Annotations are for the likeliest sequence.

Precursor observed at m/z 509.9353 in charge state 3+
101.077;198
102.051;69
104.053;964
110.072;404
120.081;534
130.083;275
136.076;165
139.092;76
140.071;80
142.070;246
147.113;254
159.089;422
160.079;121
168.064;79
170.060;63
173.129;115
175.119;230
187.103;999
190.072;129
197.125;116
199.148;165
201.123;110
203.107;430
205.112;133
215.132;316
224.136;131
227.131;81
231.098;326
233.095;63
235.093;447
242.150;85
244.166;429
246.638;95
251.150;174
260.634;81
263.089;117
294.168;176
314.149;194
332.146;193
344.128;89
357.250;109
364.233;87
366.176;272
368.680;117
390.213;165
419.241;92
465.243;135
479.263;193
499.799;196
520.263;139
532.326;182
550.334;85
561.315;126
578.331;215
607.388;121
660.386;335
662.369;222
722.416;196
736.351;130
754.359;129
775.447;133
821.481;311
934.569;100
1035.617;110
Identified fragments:
* 104.053 = imm(M)
* 110.072 = imm(H)
* 147.113 = y1
* 235.093 = a2
* 244.166 = y2
* 263.089 = b2
* 332.146 = int TET
* 357.250 = y3
* 364.233 = int LHL
* 366.176 = int DLH
* 465.243 = int VDLH
* 479.263 = int DLHL
* 607.388 = y5
* 722.416 = y6
* 821.481 = y7
* 934.569 = y8
* 1035.617 = y9
Peptide call: MMTETLVDLHLPK
Match confidence: 0.99
Modifications: none
Formula: C67H114N16O20S2
Calculated mass: 1526.7837 Da
Precursor error: +0.3 ppm
Cleavages seen: 9 of 12
Order taken from the database: T3-E4, L9-H10

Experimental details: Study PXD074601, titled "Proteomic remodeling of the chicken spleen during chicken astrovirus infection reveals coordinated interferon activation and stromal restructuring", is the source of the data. Biological source: Gallus gallus. Protease: trypsin. MS/MS acquired on Q Exactive.